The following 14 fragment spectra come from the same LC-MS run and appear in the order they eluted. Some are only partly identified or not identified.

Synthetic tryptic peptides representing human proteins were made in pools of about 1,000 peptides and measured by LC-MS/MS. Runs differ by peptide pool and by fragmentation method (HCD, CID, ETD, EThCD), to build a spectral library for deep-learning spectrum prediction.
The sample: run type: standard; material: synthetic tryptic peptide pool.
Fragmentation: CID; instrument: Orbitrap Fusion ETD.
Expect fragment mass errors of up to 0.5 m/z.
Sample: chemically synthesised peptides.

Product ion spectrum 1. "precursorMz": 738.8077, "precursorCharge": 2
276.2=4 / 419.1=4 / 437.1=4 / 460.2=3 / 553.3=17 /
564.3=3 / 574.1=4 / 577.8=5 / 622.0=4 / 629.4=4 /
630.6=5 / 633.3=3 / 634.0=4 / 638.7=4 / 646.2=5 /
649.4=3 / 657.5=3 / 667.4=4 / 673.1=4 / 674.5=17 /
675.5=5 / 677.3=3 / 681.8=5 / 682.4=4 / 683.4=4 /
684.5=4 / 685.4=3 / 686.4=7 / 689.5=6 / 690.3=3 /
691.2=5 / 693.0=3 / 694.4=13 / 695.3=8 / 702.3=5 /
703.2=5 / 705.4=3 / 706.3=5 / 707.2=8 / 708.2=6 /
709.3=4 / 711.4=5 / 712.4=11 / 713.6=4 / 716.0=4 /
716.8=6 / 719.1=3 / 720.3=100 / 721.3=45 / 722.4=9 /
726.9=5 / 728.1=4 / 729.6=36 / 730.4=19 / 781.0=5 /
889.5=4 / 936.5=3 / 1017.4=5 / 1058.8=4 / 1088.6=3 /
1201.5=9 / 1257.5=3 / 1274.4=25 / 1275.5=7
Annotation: 460.2: b5; 646.2: y6; 702.3: b7; 729.6: precursor-H2O++; 889.5: y8; 1017.4: y9; 1088.6: b10; 1257.5: b12-NH3; 1274.4: b12; 1275.5: b12 isotope
Sequence: GESSVQNEQEGEPS (90%)

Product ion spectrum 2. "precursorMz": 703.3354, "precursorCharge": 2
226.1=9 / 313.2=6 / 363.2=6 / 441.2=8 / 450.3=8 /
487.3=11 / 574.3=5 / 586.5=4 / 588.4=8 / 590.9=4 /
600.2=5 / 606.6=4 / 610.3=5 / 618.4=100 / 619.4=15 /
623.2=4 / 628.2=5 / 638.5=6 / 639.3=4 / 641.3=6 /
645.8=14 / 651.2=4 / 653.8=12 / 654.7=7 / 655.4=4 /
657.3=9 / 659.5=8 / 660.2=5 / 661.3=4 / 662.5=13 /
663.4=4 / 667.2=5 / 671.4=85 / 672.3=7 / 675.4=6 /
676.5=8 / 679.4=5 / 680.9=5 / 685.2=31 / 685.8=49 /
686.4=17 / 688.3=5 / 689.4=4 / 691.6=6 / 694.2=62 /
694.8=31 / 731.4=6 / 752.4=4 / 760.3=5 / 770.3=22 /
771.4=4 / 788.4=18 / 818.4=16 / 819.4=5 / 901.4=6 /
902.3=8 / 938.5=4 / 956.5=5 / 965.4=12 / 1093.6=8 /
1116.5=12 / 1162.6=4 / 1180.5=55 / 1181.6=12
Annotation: 226.1: b2; 313.2: b3; 363.2: y3; 441.2: b4; 450.3: y4; 588.4: b5; 590.9: y11++; 600.2: y6-H2O; 618.4: y6; 619.4: y6 isotope; 645.8: y12-H2O++; 657.3: b6-H2O; 675.4: b6; 694.2: precursor-H2O++; 731.4: y7; 760.3: a7; 770.3: b7-H2O; 788.4: b7; 818.4: y8; 819.4: y8 isotope; 938.5: b9-H2O; 956.5: b9; 965.4: y9; 1093.6: y10; 1162.6: y11-H2O; 1180.5: y11; 1181.6: y11 isotope
Sequence: PQSQM[+15.9949]SLPASSEK (99%)

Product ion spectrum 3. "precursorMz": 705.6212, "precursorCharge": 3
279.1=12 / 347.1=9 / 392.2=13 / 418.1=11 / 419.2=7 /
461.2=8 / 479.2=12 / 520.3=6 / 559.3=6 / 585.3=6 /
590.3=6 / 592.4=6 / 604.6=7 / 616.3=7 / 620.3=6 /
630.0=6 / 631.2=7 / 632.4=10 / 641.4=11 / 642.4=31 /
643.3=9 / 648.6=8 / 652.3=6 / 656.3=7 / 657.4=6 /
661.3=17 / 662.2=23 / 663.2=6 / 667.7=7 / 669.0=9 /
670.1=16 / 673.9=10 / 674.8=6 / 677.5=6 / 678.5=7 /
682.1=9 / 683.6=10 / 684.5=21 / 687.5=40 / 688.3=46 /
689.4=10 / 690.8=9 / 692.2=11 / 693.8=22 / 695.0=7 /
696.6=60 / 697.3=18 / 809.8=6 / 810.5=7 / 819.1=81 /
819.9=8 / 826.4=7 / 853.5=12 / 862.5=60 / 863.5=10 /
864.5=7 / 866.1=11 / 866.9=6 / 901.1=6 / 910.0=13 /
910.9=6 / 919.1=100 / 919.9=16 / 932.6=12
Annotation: 279.1: b2; 392.2: b3; 461.2: b4-H2O; 479.2: b4; 520.3: y10++; 585.3: y6-H2O; 632.4: b18+++; 819.1: y16++; 853.5: y17-H2O++; 862.5: y17++; 910.0: y18-H2O++; 919.1: y18++
Sequence: M[+15.9949]MLSPDQAADSDHPSSAHSD (50%) / MM[+15.9949]LSPDQAADSDHPSSAHSD (30%) / anything else (20%)

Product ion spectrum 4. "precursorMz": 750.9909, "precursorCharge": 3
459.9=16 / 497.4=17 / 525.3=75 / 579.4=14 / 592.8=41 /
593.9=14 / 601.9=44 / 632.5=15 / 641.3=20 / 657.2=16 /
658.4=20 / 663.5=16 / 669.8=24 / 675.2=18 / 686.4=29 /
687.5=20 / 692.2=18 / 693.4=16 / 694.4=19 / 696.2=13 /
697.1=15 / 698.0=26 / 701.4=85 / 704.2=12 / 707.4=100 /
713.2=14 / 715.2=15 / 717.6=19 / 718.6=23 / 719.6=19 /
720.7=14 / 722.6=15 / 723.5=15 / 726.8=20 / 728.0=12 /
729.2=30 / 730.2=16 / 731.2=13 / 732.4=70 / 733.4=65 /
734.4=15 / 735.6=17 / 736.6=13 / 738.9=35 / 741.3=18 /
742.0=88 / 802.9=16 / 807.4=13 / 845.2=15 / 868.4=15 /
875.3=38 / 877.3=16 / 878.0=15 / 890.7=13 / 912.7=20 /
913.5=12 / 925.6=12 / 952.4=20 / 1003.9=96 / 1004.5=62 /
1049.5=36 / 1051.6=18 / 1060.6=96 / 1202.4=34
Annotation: 525.3: y9++; 592.8: y17+++ or b13-H2O++; 601.9: b13++; 692.2: b7; 707.4: b21+++; 732.4: y21+++; 845.2: y16++; 952.4: y8; 1003.9: b20++; 1049.5: y9; 1051.6: b21-H2O++; 1060.6: b21++; 1202.4: b13
Sequence: GSDTDSEHSAAGSPPC[+57.0215]HSPELL (90%)

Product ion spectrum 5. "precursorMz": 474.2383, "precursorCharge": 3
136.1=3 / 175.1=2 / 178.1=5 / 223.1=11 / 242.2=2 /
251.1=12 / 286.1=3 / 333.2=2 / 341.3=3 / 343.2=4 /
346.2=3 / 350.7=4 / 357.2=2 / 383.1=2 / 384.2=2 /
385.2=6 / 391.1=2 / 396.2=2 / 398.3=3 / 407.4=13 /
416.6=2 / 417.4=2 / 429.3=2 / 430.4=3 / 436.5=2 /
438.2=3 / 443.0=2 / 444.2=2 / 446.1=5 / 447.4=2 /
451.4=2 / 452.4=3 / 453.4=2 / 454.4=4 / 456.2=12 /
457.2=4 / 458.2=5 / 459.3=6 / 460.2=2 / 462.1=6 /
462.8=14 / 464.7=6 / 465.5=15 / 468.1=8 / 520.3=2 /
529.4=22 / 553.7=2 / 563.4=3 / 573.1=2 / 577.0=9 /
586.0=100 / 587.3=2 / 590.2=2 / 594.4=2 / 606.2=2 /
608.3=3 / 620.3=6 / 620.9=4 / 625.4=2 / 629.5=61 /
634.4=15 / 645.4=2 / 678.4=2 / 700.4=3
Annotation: 223.1: a2; 251.1: b2; 346.2: b3-H2O; 350.7: y6++; 407.4: y7++; 462.8: y8-H2O++; 529.4: y9++; 563.4: y5; 577.0: y10-H2O++; 586.0: y10++; 608.3: b5; 629.5: y11++; 700.4: y6
Sequence: YSLDEIHTEVSK (99%)

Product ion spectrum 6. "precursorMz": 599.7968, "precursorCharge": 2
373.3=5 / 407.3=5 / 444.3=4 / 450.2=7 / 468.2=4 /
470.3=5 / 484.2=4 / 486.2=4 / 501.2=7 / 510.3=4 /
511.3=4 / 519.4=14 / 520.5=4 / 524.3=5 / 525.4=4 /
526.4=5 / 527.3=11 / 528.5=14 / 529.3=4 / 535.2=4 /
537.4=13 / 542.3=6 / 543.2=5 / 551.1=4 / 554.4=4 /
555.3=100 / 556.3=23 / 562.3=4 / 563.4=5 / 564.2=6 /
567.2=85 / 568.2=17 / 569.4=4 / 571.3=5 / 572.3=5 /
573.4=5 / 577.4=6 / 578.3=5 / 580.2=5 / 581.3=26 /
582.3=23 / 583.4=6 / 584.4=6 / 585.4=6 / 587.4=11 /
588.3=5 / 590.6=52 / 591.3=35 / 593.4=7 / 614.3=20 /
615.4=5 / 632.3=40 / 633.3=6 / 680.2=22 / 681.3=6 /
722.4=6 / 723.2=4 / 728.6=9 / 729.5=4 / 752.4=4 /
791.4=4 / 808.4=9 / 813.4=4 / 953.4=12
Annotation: 373.3: b4-H2O; 470.3: y4; 501.2: b5-H2O; 519.4: b5; 520.5: b5 isotope; 555.3: y10-H2O++; 567.2: y5; 568.2: y5 isotope; 590.6: precursor-H2O++; 614.3: b6-H2O; 632.3: b6; 633.3: b6 isotope; 680.2: y6; 681.3: y6 isotope; 808.4: y7
Sequence: AATFQLPGHQE (99%)

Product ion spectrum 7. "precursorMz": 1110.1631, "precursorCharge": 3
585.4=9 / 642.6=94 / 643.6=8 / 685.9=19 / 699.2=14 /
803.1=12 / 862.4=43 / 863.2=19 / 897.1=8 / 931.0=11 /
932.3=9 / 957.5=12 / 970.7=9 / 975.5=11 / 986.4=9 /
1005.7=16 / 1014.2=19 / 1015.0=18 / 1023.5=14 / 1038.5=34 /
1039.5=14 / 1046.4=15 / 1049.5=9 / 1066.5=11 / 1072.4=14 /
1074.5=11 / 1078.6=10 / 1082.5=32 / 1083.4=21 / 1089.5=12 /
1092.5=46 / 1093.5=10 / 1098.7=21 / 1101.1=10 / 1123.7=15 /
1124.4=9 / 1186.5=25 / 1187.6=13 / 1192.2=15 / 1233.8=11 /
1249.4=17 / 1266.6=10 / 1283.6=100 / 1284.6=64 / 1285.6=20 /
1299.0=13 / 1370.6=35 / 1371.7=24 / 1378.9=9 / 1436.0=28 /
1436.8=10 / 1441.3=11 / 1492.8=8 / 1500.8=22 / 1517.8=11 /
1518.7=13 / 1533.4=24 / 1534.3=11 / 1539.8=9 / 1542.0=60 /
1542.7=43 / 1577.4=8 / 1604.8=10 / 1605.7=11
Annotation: 585.4: y5; 642.6: y11++; 685.9: y12++; 699.2: y6; 803.1: y14++; 862.4: y7; 863.2: y7 isotope; 897.1: b16-H2O++; 931.0: y17++; 957.5: y25+++ or y8-H2O; 975.5: y8; 1014.2: b18-H2O++; 1038.5: y27+++; 1082.5: b9; 1083.4: b9 isotope; 1089.5: y9; 1123.7: y20++; 1186.5: y10; 1187.6: y10 isotope; 1192.2: y21++; 1233.8: b22++; 1249.4: y22++; 1266.6: y11-NH3; 1283.6: y11; 1284.6: y11 isotope; 1370.6: y12; 1371.7: y12 isotope; 1378.9: y24++; 1517.8: y13; 1518.7: y13 isotope; 1542.0: b27++; 1577.4: b28++; 1604.8: y14; 1605.7: y14 isotope
Sequence: NTLENC[+57.0215]VNHPC[+57.0215]QANASFSPPNIYNHSDAR at M+1 (45%) / NTLENC[+57.0215]VN[+0.9840]HPC[+57.0215]QANASFSPPNIYNHSDAR (25%) / NTLENC[+57.0215]VNHPC[+57.0215]Q[+0.9840]ANASFSPPNIYNHSDAR (10%) / NTLEN[+0.9840]C[+57.0215]VNHPC[+57.0215]QANASFSPPNIYNHSDAR (5%) / anything else (15%)

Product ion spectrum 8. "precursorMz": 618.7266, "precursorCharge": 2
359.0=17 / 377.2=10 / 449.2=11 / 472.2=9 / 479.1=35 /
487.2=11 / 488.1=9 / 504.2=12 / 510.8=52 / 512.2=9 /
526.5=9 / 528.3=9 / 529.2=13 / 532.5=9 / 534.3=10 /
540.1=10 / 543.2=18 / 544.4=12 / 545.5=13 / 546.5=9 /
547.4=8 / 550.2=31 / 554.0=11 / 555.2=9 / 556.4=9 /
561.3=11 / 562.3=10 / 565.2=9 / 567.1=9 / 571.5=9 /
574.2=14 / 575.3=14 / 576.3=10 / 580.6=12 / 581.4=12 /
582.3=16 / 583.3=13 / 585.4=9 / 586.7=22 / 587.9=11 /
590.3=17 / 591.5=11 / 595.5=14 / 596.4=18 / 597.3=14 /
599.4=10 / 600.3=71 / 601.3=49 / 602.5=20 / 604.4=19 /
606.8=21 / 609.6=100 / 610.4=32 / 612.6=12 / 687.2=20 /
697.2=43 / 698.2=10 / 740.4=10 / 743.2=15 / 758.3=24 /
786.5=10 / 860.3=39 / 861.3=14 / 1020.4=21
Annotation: 359.0: b3-H2O; 377.2: b3; 479.1: y3; 510.8: y7++; 540.1: b4; 550.2: y4; 561.3: y8++; 609.6: precursor-H2O++; 687.2: b5; 697.2: y5; 698.2: y5 isotope; 758.3: b6; 860.3: y6; 861.3: y6 isotope; 1020.4: y7
Sequence: DTC[+57.0215]YFAHC[+57.0215]Y (99%)

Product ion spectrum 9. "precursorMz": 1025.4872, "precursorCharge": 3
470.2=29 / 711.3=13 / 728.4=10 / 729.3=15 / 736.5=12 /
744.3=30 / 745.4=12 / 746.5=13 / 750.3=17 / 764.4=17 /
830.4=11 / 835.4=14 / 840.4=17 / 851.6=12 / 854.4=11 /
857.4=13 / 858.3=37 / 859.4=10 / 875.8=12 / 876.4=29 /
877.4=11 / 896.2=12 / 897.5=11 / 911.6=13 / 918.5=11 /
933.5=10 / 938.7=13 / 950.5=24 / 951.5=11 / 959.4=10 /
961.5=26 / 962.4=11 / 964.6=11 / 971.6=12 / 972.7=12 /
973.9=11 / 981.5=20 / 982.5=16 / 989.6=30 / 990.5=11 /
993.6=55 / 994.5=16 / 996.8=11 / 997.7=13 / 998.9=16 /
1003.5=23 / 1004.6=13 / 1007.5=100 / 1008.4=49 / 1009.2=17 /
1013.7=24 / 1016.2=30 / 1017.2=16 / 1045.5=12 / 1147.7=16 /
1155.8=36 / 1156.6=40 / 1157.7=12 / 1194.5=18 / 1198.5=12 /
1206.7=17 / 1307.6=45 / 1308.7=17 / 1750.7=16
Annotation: 728.4: y7-NH3; 729.3: y14++; 746.5: b7-H2O; 764.4: b7; 858.3: b17-H2O++; 950.5: b19-H2O++; 959.4: b19++; 1016.2: b20++; 1155.8: y23++; 1198.5: b11; 1206.7: y24++
Sequence: LVDSTFTPSSYSSTGSN[+0.9840]ANINNANNTALGR (20%) / LVDSTFTPSSYSSTGSNAN[+0.9840]INNANNTALGR (15%) / LVDSTFTPSSYSSTGSNANINNANNTALGR at M+1 (10%) / LVDSTFTPSSYSSTGSNANIN[+0.9840]NANNTALGR (5%) / anything else (50%)

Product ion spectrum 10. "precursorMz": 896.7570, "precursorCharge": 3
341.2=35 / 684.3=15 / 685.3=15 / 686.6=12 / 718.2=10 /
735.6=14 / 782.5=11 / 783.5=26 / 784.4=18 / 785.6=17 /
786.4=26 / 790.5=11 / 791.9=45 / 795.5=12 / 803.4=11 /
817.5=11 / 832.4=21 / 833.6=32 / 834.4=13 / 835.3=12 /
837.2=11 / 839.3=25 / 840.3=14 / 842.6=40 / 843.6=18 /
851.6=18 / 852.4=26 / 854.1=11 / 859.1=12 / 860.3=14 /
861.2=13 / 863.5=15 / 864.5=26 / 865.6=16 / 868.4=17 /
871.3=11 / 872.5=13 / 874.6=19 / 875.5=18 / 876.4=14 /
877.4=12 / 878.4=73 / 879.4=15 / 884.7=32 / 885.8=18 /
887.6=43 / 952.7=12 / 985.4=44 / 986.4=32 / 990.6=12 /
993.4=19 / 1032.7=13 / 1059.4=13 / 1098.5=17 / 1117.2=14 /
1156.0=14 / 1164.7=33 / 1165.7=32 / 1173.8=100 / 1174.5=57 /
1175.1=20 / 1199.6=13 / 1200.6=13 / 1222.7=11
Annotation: 341.2: y3; 684.3: y6; 783.5: y7; 852.4: b18++; 985.4: y9; 986.4: y9 isotope; 1098.5: y10; 1174.5: b24++; 1199.6: y11
Sequence: M[+15.9949]GGHMGGLSGSTTVTVTLSDVNDNPPK (50%) / MGGHM[+15.9949]GGLSGSTTVTVTLSDVNDNPPK (40%)

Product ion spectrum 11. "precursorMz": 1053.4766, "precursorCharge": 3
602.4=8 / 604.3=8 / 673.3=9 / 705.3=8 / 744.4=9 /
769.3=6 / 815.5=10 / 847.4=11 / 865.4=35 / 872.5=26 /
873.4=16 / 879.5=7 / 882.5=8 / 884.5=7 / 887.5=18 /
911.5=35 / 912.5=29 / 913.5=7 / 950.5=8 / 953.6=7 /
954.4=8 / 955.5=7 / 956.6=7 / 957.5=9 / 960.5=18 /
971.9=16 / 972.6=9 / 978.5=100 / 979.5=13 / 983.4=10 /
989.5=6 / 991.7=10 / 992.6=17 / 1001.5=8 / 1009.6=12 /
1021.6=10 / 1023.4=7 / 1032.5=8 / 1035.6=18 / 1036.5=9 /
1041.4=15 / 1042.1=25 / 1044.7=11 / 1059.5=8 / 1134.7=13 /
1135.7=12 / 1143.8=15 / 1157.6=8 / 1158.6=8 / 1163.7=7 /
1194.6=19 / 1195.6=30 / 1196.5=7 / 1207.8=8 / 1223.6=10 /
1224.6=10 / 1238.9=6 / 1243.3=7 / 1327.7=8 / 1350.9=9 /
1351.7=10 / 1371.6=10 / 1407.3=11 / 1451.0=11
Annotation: 673.3: y6; 744.4: y7; 815.5: y8; 872.5: y9; 873.4: y9 isotope; 884.5: y17++; 992.6: b19-H2O++; 1001.5: b19++; 1042.1: b20-H2O++; 1157.6: y11; 1163.7: b22-H2O++; 1350.9: y26++; 1371.6: b26++; 1407.3: b27++ or y27++; 1451.0: y28++
Sequence: Q[+0.9840]ESLGSESEVGWTHMEAAAVWGAAQQANGR (75%) / anything else (25%)

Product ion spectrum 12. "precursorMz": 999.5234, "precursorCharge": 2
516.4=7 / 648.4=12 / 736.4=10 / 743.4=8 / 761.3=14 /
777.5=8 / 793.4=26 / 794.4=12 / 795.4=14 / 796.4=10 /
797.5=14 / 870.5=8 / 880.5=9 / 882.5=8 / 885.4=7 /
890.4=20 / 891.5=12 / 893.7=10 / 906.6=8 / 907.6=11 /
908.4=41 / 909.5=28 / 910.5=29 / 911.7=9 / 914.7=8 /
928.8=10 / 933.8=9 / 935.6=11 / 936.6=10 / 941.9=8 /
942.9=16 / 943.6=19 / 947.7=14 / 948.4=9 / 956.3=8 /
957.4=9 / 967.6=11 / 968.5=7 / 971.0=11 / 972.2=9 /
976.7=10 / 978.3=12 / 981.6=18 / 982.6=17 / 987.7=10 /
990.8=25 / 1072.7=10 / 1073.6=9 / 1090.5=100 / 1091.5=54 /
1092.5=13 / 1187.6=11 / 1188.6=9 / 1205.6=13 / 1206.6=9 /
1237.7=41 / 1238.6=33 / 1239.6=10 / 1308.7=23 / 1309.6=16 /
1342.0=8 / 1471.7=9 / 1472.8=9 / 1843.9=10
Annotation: 736.4: y7; 743.4: b8-H2O; 761.3: b8; 793.4: y8; 794.4: y8 isotope; 880.5: a9; 885.4: y18-H2O++; 890.4: b9-H2O; 891.5: b9-H2O isotope; 906.6: y9; 908.4: b9; 909.5: b9 isotope; 942.9: y19++; 990.8: precursor-H2O++; 1090.5: y11; 1091.5: y11 isotope; 1092.5: b11; 1187.6: b12-H2O; 1188.6: b12-H2O isotope; 1205.6: b12; 1206.6: b12 isotope; 1237.7: y12; 1238.6: y12 isotope; 1308.7: y13; 1309.6: y13 isotope; 1471.7: y14; 1472.8: y14 isotope
Sequence: IPGTSAYAFPSLGPVALAEH (90%)

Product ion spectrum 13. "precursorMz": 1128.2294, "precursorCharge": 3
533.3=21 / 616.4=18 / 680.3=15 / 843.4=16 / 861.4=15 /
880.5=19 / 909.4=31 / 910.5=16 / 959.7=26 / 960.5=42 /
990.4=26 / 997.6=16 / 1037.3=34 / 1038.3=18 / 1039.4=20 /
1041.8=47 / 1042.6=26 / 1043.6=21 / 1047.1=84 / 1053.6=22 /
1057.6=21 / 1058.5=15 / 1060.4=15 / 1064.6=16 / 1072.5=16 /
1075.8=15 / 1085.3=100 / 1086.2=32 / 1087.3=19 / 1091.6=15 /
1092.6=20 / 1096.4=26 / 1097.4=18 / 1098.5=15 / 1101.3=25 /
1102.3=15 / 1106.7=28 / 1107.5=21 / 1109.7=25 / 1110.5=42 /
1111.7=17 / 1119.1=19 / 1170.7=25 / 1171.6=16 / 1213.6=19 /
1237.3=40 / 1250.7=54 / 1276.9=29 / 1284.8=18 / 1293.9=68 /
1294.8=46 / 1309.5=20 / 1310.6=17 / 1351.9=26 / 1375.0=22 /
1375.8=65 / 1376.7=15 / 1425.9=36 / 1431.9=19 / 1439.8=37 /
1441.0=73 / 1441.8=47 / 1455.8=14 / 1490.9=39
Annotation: 616.4: y6; 880.5: y16++; 960.5: y17++; 1041.8: y18++; 1075.8: y28+++; 1085.3: y19++; 1106.7: b19++; 1170.7: y21++; 1213.6: b11; 1250.7: y22++; 1284.8: y12; 1293.9: y23++; 1375.8: y24++; 1441.0: y25++; 1490.9: y26++
Sequence: SALMVMYSC[+57.0215]VASYC[+57.0215]HPQLLLN[+0.9840]LVDSPITAK (75%) / SALMVMYSC[+57.0215]VASYC[+57.0215]HPQ[+0.9840]LLLNLVDSPITAK (5%) / anything else (20%)

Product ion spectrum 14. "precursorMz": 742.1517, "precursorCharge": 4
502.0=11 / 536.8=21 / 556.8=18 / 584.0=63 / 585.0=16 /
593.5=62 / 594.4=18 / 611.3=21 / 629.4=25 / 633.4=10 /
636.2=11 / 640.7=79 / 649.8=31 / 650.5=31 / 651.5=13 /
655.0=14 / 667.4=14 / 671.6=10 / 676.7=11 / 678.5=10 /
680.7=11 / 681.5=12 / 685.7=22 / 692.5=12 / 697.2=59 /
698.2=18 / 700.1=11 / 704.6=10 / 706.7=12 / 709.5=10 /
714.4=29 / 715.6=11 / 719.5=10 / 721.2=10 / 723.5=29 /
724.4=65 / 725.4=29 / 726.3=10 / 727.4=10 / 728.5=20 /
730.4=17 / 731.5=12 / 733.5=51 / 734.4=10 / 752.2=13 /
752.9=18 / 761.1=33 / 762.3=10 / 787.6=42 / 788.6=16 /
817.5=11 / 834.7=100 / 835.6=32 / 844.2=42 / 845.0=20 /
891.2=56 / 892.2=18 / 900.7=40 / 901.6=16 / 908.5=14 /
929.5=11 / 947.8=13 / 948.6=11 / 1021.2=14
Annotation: 584.0: y10++; 593.5: b11++; 649.8: b12++; 723.5: b13++; 761.1: y13++; 787.6: b14++; 834.7: y14++; 844.2: b15++; 891.2: y15++; 900.7: b16++; 947.8: y16++; 1021.2: y17++
Sequence: PPLHGPPNDFLIFQIIPLHSLSIM[+15.9949]PR (90%)